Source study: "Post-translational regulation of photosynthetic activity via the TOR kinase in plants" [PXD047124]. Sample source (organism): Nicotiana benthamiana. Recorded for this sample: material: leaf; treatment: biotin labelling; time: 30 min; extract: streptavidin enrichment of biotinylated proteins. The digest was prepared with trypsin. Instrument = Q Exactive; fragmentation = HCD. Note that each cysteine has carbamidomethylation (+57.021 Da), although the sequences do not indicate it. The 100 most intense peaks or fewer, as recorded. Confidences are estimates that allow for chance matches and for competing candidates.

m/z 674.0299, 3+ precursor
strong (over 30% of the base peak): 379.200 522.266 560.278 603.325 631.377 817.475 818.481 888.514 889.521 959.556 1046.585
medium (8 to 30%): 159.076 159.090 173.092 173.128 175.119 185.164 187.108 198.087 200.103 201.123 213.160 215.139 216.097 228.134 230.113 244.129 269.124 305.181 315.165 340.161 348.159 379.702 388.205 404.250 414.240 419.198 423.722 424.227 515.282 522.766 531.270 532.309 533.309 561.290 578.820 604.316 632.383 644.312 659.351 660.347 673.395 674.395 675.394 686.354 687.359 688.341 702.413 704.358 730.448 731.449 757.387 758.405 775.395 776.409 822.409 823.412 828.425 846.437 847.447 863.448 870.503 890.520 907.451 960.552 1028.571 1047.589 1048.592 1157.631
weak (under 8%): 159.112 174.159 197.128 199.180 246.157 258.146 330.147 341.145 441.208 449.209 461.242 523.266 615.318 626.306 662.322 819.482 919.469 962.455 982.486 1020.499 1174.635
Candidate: LSMIATSAAQSAASVVQVGTK (confidence 0.99)
Chemical formula: C85H150N24O30S; Precursor mass error: +0.4 ppm; Matched intensity: 58%; Measured neutral mass: 2019.068 Da; Residues the ladder does not order: L1-S2, M3-S7, G19-K21
Fragment matches:
ion	m/z
int SA	159.08
int SV-28	159.11
int AT	173.09
a2	173.13
int SV	187.11
int QS-18	198.09
int AQ	200.10
b2	201.12
int QS	216.10
int VQ	228.13
int SAA	230.11
y5-17(2+)	258.15
y3	305.18
y4	404.25
y5-17	515.28
y5	532.31
y5 13C	533.31
y12-18(2+)	578.82
y6	631.38
y6 13C	632.38
b7-18	686.35
b7-18 13C	687.36
b7	704.36
y7	730.45
y7 13C	731.45
b8-18	757.39
b8	775.40
y8	817.48
y8 13C	818.48
y8 13C2	819.48
b9-18	828.43
b9	846.44
b9 13C	847.45
y9-18	870.50
y9	888.51
y9 13C	889.52
y9 13C2	890.52
y10	959.56
y10 13C	960.55
y11-18	1028.57
y11	1046.59
y11 13C	1047.59
y11 13C2	1048.59
y12	1174.64